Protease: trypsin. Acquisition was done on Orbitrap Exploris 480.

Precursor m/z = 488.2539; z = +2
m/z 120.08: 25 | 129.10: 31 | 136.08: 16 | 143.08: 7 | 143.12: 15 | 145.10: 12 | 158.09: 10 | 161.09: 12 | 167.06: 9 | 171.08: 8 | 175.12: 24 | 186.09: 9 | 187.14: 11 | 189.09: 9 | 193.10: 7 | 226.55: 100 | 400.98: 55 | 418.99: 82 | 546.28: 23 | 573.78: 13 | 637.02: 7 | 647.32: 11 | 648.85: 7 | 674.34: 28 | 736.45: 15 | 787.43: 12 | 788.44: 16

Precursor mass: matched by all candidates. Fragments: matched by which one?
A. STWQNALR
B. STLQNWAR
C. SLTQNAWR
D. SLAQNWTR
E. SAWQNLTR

(B)
Matched b and y ion counts: 3 for A, 5 for B, 3 for C, 1 for D and 1 for E.

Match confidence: high, 99%
Annotated peaks: 158.09 -> y1-NH3+ | 161.09 -> a2+ | 171.08 -> b2-H2O+ | 175.12 -> y1+ | 189.09 -> b2+ | 546.28 -> y4+ | 674.34 -> y5+ | 787.43 -> y6+